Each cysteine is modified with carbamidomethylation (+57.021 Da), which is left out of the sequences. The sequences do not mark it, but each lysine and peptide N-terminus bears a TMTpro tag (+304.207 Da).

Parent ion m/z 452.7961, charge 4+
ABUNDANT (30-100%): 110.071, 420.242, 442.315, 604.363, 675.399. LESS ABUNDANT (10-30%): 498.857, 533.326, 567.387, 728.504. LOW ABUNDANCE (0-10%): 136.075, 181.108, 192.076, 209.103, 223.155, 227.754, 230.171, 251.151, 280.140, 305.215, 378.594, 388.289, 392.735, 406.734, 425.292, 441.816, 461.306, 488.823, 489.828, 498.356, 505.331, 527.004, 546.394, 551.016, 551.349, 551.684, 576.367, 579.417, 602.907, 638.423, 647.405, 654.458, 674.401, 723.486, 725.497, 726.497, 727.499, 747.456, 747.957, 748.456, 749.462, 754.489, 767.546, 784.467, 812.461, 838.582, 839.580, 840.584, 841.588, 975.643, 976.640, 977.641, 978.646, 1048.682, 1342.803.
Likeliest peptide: DIAAHIKK
Match confidence: very strong
Precursor mass error: +2.8 ppm
Bond coverage: 6 of 7
Protein's organism: Homo sapiens
Observed mass: 1807.155 Da
Order taken from the database: none
Peak labels:
m/z 110.071: immonium H
m/z 181.108: AH-28 internal
m/z 209.103: AH internal
m/z 223.155: HI-28 internal
m/z 251.151: HI internal
m/z 280.140: AAH internal
m/z 305.215: tag ion
m/z 378.594: y4^3
m/z 406.734: b5^2
m/z 420.242: b1
m/z 442.315: y2^2
m/z 498.857: y3^2
m/z 505.331: a2
m/z 533.326: b2
m/z 546.394: IK internal
m/z 567.387: y4^2
m/z 576.367: a3
m/z 602.907: y5^2
m/z 604.363: b3
m/z 638.423: y6^2
m/z 647.405: a4
m/z 675.399: b4
m/z 754.489: AHIK internal
m/z 784.467: a5
m/z 812.461: b5

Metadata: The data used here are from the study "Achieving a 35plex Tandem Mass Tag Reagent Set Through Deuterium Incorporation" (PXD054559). Sample organism: Homo sapiens. Conditions of this sample: material: cells. The digesting enzyme was trypsin. Note that fragmentation was by HCD.